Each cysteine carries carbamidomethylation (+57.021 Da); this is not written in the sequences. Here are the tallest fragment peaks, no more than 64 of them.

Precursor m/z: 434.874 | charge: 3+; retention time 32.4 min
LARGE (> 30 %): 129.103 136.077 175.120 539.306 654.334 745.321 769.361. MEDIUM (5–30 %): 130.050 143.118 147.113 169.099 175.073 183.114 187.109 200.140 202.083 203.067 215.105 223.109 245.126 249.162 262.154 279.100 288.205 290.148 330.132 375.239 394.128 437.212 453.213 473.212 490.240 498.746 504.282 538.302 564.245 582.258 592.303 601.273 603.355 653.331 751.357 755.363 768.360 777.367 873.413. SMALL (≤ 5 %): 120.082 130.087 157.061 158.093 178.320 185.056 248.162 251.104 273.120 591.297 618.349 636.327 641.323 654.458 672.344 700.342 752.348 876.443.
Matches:
  DSNIKYEYDR, 0.99
Modified residues: none | Formula: C56H83N15O21 | Theoretical neutral mass: 1301.5888 Da | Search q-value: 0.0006 | Order not fixed by the main ion series: D1-S2, N3-I4
Marked peaks: y1 175.12; y2 290.15; y3 453.21; y4 582.26; y5 745.32; y6 873.41; y6++ 437.21; b2 203.07; y1-NH3 158.09; y2-NH3 273.12; y4-H2O 564.25; b2-H2O 185.06; a2 175.07; Y immonium 136.08
Probably mixed in: VDDYISR (2+, m/z 434.22): b2 215.11; y2 262.15; b3 330.13; y3 375.24; y4 538.30; y5 653.33; y6 768.36

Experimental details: The protease here was trypsin. Instrument: Orbitrap Fusion Lumos, HCD.